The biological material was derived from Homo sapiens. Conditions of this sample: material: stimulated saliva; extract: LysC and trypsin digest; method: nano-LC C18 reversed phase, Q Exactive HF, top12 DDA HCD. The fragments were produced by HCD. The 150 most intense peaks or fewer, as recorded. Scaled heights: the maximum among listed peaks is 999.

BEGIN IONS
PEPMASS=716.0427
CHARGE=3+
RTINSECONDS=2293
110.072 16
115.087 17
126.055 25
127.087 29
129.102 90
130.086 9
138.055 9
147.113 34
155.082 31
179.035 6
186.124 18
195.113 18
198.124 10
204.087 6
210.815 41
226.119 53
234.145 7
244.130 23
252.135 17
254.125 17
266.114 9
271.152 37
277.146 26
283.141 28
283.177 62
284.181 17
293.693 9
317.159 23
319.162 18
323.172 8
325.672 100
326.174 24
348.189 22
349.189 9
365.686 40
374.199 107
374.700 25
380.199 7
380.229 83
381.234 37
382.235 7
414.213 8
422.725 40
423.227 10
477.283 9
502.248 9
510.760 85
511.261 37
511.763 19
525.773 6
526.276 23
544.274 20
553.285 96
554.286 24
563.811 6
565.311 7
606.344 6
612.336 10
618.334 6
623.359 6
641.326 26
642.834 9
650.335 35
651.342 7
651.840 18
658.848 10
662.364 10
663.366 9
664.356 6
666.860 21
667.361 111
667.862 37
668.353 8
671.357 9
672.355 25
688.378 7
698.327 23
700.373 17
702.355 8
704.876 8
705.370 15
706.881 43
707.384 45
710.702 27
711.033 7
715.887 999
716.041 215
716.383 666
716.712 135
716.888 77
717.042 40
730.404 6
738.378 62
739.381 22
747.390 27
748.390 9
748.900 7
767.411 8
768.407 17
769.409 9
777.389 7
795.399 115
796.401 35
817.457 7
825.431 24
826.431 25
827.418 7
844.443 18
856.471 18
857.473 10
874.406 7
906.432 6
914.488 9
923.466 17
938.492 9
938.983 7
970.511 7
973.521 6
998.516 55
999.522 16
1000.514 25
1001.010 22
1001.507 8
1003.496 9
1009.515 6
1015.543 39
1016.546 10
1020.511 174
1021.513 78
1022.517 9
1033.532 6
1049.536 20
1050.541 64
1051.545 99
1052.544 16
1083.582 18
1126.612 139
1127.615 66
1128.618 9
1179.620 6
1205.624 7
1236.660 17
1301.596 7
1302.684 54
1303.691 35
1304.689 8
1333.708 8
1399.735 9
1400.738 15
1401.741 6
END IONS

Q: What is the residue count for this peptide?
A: Its length is 21 residues.

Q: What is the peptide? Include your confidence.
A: NRPQGPPPPGKPQGPPPQGDK, 0.99

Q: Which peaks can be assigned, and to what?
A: int. GP-28 127.087; y1-18 129.102; y1-17 130.086; y1 147.113; int. GP 155.082; int. GK 186.124; int. PP 195.113; int. PQ-28 198.124; int. PQ 226.119; y2-18 244.130; int. GPP 252.135; b2-17 254.125; b2 271.152; b5^2 277.146; int. PQG 283.141; int. PGK 283.177; int. PGK 13C 284.181; b6-17^2 317.159; y3 319.162; int. PPQ 323.172; b6^2 325.672; b6^2 13C 326.174; int. GPPP 349.189; b7-17^2 365.686; b7^2 374.199; b7^2 13C 374.700; int. PPGK 380.229; int. PPGK 13C 381.234; int. PPGK 13C2 382.235; b8-17^2 414.213; b8^2 422.725; b8^2 13C 423.227; int. PPPGK 477.283; y10-17^2 502.248; y10^2 510.760; y10^2 13C 511.261; y10^2 13C2 511.763; y5 544.274; b5 553.285; b5 13C 554.286; b11^2 563.811; int. PGKPQG 565.311; b12^2 612.336; y6 641.326; y13-18^2 642.834; b6 650.335; b6 13C 651.342; y13^2 651.840; b13-18^2 667.361; b13-18^2 13C 667.862; y14^2 700.373; b14^2 704.876; parent^3 716.041; y7 738.378; y7 13C 739.381; b7 747.390; b7 13C 748.390; y8-18 777.389; y8 795.399; y8 13C 796.401; b8-18 826.431; b8-17 827.418; b8 844.443; y9-17 906.432; b18^2 914.488; y9 923.466; y19^2 938.492; b10 998.516; b10 13C 999.522; b20^2 1000.514; b20^2 13C 1001.010; b20^2 13C2 1001.507; y10 1020.511; y10 13C 1021.513; y10 13C2 1022.517; b11 1126.612; b11 13C 1127.615; b11 13C2 1128.618; y12 1205.624; y13 1302.684; y13 13C 1303.691; y13 13C2 1304.689; b13-18 1333.708; y14 1399.735

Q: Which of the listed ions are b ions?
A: b2, b5, b6, b7, b8, b10, b11, b12, b14, b18 and b20.

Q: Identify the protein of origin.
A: Basic salivary proline-rich protein 1 (PRB1, P04280), residues 249 to 269.